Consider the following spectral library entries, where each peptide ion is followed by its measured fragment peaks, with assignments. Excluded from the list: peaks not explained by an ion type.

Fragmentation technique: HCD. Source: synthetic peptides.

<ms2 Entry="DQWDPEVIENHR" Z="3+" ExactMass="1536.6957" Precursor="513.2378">
<peak_mz>110.071 159.091 175.118 199.107 201.123 216.098 226.082 227.066 227.102 229.118 244.093 302.112 326.171 334.677 342.128 384.210 426.220 430.171 497.259 507.564 507.898 528.175 554.772 639.298 647.812 668.347 703.331 767.415 993.513</peak_mz>
<ab>3.28 5.62 5.72 3.04 10.58 3.02 7.14 14.88 7.09 6.67 41.28 5.47 3.48 4.11 3.02 3.44 6.40 3.37 100.00 4.97 6.36 2.98 32.30 12.00 47.95 19.75 4.68 11.62 12.16</ab>
<ion>"imm. H" "imm. W" "y1" "PE-CO internal" "EV-CO internal" "a2" "b2-H2O" "b2-NH3" "PE internal" "EV internal" "b2" "WD internal" "PEV internal" "y5^2+" "DPE internal" "y6^2+" "y3" "b3" "y8^2+" "precursor-NH3^3+" "precursor-NH3^3+ iso1" "b4-NH3" "y9^2+" "y10-NH3^2+" "y10^2+" "y5" "y11-NH3^2+" "y6" "y8"</ion>
</ms2>
Assignment confidence: 0.99